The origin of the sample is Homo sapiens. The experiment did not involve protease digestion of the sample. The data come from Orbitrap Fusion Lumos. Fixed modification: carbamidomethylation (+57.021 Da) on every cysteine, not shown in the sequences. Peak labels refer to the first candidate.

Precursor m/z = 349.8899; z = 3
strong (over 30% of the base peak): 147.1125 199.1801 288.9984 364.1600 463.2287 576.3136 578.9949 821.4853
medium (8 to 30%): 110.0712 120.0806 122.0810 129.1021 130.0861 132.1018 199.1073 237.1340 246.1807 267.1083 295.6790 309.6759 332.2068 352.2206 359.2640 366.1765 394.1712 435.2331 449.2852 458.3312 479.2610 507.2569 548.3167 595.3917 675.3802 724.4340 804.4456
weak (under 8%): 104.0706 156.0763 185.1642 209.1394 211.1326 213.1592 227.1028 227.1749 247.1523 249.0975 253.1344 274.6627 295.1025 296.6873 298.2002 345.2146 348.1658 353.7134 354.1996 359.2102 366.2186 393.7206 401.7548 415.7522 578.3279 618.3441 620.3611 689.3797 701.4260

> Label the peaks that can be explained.
147.1125,y1
246.1807,y2
359.2640,y3
458.3312,y4
595.3917,y5
298.2002,y5++
724.4340,y6
821.4853,y7
227.1749,b2
129.1021,y1-H2O
130.0861,y1-NH3
353.7134,y6-H2O++
199.1801,a2
348.1658,int(EHV-H2O)
364.1600,int(PEH)
366.1765,int(EHV)
449.2852,int(HVLV)
463.2287,int(PEHV)
479.2610,int(EHVL)
576.3136,int(PEHVL)
675.3802,int(PEHVLV)
110.0712,immonium H

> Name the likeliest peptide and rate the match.
LLPEHVLVK
Confidence in the match: very strong
Also possible: nothing close

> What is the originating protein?
F-box only protein 46 (FBXO46, Q6PJ61), residues 475 to 483.

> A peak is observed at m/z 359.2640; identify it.
The annotation at m/z 359.2640 is y3, which stands for the last 3 residues (LVK), charge 1+.

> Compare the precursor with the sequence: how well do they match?
Since the calculated m/z is 349.8902, the error works out to -0.9 ppm.

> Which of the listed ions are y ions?
y1, y2, y3, y4, y5, y6 and y7.